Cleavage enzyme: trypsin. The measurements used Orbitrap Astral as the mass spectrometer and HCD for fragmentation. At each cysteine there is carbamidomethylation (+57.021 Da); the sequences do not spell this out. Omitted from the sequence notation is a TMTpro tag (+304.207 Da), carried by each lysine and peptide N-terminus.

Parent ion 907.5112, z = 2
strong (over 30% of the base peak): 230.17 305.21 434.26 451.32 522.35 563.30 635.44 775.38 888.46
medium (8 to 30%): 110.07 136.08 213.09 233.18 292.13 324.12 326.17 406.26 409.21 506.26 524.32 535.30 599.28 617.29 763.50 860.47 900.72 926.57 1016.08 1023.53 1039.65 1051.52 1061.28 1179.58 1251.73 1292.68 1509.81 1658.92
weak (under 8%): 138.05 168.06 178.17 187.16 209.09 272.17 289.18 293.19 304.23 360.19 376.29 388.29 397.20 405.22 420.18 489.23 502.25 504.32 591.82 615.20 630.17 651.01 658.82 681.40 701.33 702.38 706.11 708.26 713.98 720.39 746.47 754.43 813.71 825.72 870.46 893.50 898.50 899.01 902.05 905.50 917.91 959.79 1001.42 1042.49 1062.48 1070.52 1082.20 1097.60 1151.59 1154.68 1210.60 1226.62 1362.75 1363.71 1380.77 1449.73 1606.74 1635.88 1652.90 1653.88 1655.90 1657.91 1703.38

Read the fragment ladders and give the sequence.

Precursor neutral mass is 1813.008 Da (m/z 907.5112, charge state 2+).

y series, C-terminal end first, starting from the mass of water plus a proton (19.018):
y1 451.32: +432.30 = K(+304.21)
y2 522.35: +71.03 = A
y3 635.44: +113.09 = L/I
y4 763.50: +128.06 = Q
y5 926.57: +163.07 = Y
y6 1039.65: +113.08 = L/I
y7 1154.68: +115.03 = D
y8 1251.73: +97.05 = P
y9 1380.77: +129.04 = E
From the final y ion to the full peptide (MH+): 433.25 = E with the terminal +304.21

In the b series, reading runs from the N-terminus and begins at a proton (1.007):
b1 434.26: +433.25 = E with the terminal +304.21
b2 563.30: +129.04 = E
b4 775.38: +212.08 = a gap consistent with D + P
b5 888.46: +113.08 = L/I
b6 1051.52: +163.06 = Y
b7 1179.58: +128.06 = Q
b8 1292.68: +113.10 = L/I
b9 1363.71: +71.03 = A
From the final b ion to the full peptide (MH+, water subtracted): 432.29 = K(+304.21)

Peptide match EEPDIYQIAK; calc. mass 1813.012 Da. Note that the steps do not separate L from I.

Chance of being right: 99%
Explained peaks: 451.32 y1+ | 522.35 y2+ | 635.44 y3+ | 763.50 y4+ | 926.57 y5+ | 1039.65 y6+ | 1154.68 y7+ | 1251.73 y8+ | 1380.77 y9+ | 434.26 b1+ | 563.30 b2+ | 775.38 b4+ | 888.46 b5+ | 1051.52 b6+ | 1179.58 b7+ | 1292.68 b8+ | 1363.71 b9+ | 746.47 y4-NH3+ | 1362.75 y9-H2O+ | 870.46 b5-H2O+ | 406.26 a1+ | 535.30 a2+ | 860.47 a5+ | 1023.53 a6+ | 1151.59 a7+ | 898.50 precursor-H2O++ | 899.01 precursor-NH3++ | 213.09 internal PD | 292.13 internal YQ | 326.17 internal PDI | 489.23 internal PDIY | 617.29 internal PDIYQ | 136.08 imm(Y) | 305.21 whole tag